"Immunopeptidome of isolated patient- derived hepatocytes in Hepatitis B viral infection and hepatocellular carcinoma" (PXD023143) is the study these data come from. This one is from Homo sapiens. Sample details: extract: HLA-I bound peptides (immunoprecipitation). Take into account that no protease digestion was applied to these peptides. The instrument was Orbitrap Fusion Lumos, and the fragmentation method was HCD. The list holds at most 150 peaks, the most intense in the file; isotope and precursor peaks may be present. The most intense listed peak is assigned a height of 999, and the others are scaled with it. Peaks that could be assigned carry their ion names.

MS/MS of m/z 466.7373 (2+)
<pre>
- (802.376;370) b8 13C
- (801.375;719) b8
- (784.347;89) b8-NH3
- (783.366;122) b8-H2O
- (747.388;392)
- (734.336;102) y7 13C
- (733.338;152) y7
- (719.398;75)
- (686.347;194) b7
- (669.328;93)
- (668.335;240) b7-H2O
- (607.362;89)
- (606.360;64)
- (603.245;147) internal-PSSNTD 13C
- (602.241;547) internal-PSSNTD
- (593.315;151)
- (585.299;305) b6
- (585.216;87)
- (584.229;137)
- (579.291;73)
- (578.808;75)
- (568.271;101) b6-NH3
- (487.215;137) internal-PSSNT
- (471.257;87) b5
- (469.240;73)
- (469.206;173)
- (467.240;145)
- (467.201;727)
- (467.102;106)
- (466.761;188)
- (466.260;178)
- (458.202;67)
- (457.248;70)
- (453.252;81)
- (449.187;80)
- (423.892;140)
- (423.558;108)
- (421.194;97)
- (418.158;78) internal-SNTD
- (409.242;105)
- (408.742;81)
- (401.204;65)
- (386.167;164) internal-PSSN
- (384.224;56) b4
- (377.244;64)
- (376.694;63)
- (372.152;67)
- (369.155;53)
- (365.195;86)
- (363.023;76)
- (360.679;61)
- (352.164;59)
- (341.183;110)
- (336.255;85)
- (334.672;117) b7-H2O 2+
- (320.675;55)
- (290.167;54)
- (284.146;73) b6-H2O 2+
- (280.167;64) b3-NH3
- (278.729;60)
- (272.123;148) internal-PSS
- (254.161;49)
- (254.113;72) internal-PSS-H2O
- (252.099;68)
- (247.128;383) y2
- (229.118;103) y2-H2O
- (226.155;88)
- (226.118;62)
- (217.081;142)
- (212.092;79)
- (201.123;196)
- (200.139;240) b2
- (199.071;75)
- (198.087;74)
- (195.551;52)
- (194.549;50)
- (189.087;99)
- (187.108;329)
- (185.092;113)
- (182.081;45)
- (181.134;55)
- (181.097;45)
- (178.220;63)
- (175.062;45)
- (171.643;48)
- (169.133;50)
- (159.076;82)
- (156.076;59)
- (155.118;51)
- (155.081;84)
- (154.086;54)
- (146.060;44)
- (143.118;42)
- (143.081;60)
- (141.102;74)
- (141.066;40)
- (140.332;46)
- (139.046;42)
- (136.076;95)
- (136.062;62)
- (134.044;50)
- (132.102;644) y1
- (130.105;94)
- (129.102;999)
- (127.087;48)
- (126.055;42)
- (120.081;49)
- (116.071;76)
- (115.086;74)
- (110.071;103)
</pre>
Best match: KAPSSNTDL
Posterior probability: 0.99
PTMs: none
Mass error: -1.1 ppm
Explained intensity: 38%
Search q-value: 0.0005
Neutral mass: 931.460 Da
Order not shown by the fragments: K1-A2, P3-S4